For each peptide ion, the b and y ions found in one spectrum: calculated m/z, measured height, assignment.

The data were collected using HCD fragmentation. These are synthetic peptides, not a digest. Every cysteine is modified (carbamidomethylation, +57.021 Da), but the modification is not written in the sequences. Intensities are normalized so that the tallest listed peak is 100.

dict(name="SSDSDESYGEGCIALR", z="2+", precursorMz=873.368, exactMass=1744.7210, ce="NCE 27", mz_array=[175.071,175.119,288.203,290.098,359.240,377.130,472.324,492.157,621.200,632.355,689.376,708.232,728.822,786.336,818.419,829.852,871.295,875.440,928.317,1038.504,1057.359,1125.536,1254.578,1274.411,1369.605,1387.495,1456.637,1458.533,1571.664], intensity_array=[6,13,10,10,23,6,7,14,11,5,45,8,1,1,16,1,5,100,1,52,3,59,21,1,14,1,7,1,3], label=["b2","y1","y2","b3","y3","b4","y4","b5","b6","y5","y6","b7","y13++","y14++","y7","y15++","b8","y8","b9","y9","b10","y10","y11","b12","y12","b13","y13","b14","y14"])

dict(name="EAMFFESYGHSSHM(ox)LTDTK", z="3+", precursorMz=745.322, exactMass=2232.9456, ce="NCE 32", mz_array=[147.113,201.087,248.160,332.127,363.187,464.235,479.196,577.319,586.772,615.283,696.814,724.355,740.330,804.852,861.413,878.386,948.445,951.920,1005.402,1017.440,1035.478,1229.558], intensity_array=[15,88,100,29,17,18,3,10,5,16,10,13,37,37,9,70,9,34,4,15,14,15], label=["y1","b2","y2","b3","y3","y4","b4","y5","y10++","y11++","y12++","y6","y13++","y14++","y7","y15++","y8","y16++","b8","y17++","y9","y11"])

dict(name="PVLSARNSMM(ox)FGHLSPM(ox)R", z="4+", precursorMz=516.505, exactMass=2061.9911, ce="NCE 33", mz_array=[175.119,197.128,310.213,378.695,407.205,419.207,480.740,482.232,506.239,552.270,554.257,585.269,619.323,622.964,625.805,722.845,756.382,813.404,877.400], intensity_array=[26,66,8,23,9,21,6,17,60,8,7,29,46,100,10,6,10,20,7], label=["y1","b2","b3","y6++","y7++","y3","y8++","b13+++","y4","b10++","y9++","y15+++","y5","y16+++","b11++","b13++","y6","y7","y15++"])

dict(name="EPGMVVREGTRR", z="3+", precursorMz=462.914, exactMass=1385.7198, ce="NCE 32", mz_array=[175.119,216.638,227.103,245.148,309.670,331.220,387.720,437.254,486.789,489.289,552.309,580.819,606.811,618.332,629.346,769.403], intensity_array=[45,1,3,56,4,1,9,32,49,3,13,100,27,2,13,1], label=["y1","y3++","b2","y4++","y5++","y2","y6++","y7++","y8++","y4","y9++","y10++","b11++","y5","y11++","b7"])

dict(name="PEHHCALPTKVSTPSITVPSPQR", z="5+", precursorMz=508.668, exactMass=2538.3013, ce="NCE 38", mz_array=[175.119,200.619,227.103,244.135,292.661,303.178,331.129,364.162,366.648,400.230,423.190,449.261,471.716,486.910,487.262,501.220,522.240,584.315,635.822,661.251,679.338,683.383,729.862,732.288,821.904,845.372,1043.473], intensity_array=[21,3,5,2,23,3,4,6,17,37,15,4,2,3,22,7,1,100,4,3,3,4,5,10,4,24,3], label=["y1","y3++","b2","y4++","y5++","y2","b5++","b3","b6++","y3","b7++","y8++","b8++","b13+++","y4","b4","b9++","y5","b11++","b5","b12++","y6","b13++","b6","b15++","b7","b9"])

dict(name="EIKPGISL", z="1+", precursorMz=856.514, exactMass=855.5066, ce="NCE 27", mz_array=[243.134,332.218,371.229,468.282,486.292,525.303,614.387,638.387,725.419,727.471], intensity_array=[1,1,1,3,100,1,16,12,5,5], label=["b2","y3","b3","b4","y5","b5","y6","b6","b7","y7"])

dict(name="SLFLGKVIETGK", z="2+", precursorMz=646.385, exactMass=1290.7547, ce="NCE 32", mz_array=[147.113,201.123,204.134,305.182,348.192,416.250,434.225,461.276,472.792,518.297,546.327,547.309,602.869,646.377,646.392,745.461,774.472,831.493,858.545,944.578,987.587,1088.635,1091.646,1145.656], intensity_array=[7,41,13,20,41,6,12,3,14,2,44,17,6,100,100,7,11,70,4,36,4,1,27,1], label=["y1","b2","y2","y3","b3","y8++","y4","b4","y9++","b5","y10++","y5","y11++","y6","b6","b7","y7","y8","b8","y9","b9","b10","y10","b11"])

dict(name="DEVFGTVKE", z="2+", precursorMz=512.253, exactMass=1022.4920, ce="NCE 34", mz_array=[148.060,245.077,276.155,340.684,344.145,375.224,390.219,476.271,491.214,533.293,548.235,649.283,680.361,779.430], intensity_array=[5,100,31,1,16,7,1,4,1,24,1,1,36,15], label=["y1","b2","y2","y6++","b3","y3","y7++","y4","b4","y5","b5","b6","y6","y7"])

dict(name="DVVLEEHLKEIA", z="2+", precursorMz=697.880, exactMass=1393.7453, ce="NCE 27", mz_array=[203.139,215.103,314.171,332.182,427.255,460.277,484.756,532.293,541.298,556.298,573.361,590.832,596.814,653.356,685.340,710.420,822.399,839.462,935.483,968.505,1063.578,1081.589,1180.657,1192.621], intensity_array=[20,82,79,4,14,16,3,16,27,7,8,39,100,57,5,15,13,13,18,28,17,31,13,17], label=["y2","b2","b3","y3","b4","y4","y8++","b9++","y9++","b5","y5","y10++","b10++","b11++","b6","y6","b7","y7","b8","y8","b9","y9","y10","b10"])